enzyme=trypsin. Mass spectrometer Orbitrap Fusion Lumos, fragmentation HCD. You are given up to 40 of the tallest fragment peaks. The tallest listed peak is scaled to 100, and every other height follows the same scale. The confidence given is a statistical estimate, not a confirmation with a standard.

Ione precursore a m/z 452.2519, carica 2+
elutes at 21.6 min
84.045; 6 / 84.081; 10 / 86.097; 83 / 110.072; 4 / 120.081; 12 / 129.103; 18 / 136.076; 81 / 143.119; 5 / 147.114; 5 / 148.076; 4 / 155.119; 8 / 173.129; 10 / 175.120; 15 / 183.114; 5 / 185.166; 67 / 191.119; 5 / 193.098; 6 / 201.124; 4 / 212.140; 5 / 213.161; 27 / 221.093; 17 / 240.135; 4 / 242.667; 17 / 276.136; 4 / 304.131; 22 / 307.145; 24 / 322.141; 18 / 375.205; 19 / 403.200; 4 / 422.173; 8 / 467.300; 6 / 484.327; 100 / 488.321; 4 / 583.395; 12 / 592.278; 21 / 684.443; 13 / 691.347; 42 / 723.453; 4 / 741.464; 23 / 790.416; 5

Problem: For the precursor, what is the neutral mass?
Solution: The neutral mass is 902.489 Da, from (m/z − 1.00728) × 2.

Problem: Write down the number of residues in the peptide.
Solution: Peptide length = 8 residues.

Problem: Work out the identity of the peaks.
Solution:
ion	m/z
y1 +K	147.114
y2 +C(cam)	307.145
y3 +D	422.173
y5 +GL	592.278
y6 +V	691.347
y7 +V	790.416
b2 +IV	213.161
y1-18	129.103
a2	185.166
imm(K-17)	84.081
imm(L/I)	86.097

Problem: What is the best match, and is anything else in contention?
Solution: {"IVVGLDC(cam)K": "99%"}

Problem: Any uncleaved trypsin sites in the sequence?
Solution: Missed cleavages: none.

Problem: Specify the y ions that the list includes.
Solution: y1, y2, y3, y5, y6 and y7.